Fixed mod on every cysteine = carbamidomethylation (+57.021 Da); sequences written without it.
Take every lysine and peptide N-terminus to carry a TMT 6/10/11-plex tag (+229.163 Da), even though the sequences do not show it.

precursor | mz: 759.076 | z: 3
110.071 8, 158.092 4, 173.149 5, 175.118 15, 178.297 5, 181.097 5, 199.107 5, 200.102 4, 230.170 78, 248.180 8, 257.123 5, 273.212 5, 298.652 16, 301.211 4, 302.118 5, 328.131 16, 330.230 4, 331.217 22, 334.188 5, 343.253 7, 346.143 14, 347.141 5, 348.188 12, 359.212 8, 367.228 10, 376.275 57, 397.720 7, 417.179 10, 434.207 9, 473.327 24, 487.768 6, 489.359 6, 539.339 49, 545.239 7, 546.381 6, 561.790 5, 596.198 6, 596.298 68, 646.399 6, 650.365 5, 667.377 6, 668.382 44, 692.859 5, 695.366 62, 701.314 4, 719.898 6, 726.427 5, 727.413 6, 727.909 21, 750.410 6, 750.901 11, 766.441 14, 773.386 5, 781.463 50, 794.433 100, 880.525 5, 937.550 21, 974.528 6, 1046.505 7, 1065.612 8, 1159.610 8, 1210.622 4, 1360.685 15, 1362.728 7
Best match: HNDVVPTM[Oxidation]AQGVIEYK [60%] / HNDVVPTM[Oxidation]AQGVLEYK [35%]
The sequence fits with Ile and with Leu.
What each peak is, taking the likeliest candidate: 110.07 = immonium H, 181.10 = int PT-H2O, 199.11 = int PT, 200.10 = int AQ, 230.17 = tag ion, 257.12 = int AQG, 298.65 = b3 2+, 328.13 = int PTM[Oxidation]-H2O, 346.14 = int PTM[Oxidation], 348.19 = b4 2+, 367.23 = b1, 376.28 = y1, 397.72 = b5 2+, 417.18 = int PTM[Oxidation]A, 487.77 = b7-H2O 2+, 539.34 = y2, 545.24 = int PTM[Oxidation]AQ, 596.30 = b3, 650.37 = y3-H2O, 668.38 = y3, 695.37 = b4, 766.44 = a5, 781.46 = y4, 794.43 = b5, 880.53 = y5, 937.55 = y6, 974.53 = b7-H2O, 1065.61 = y7

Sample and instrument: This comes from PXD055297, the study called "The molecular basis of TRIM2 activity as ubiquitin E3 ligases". Organisms in this study: Homo sapiens and Mus musculus. Recorded for this sample: method: TMT isobaric labelling, high pH reversed-phase fractionation, nanoLC-MS/MS DDA; fraction: fraction 10. Protease used: trypsin. Peptides were fragmented with HCD.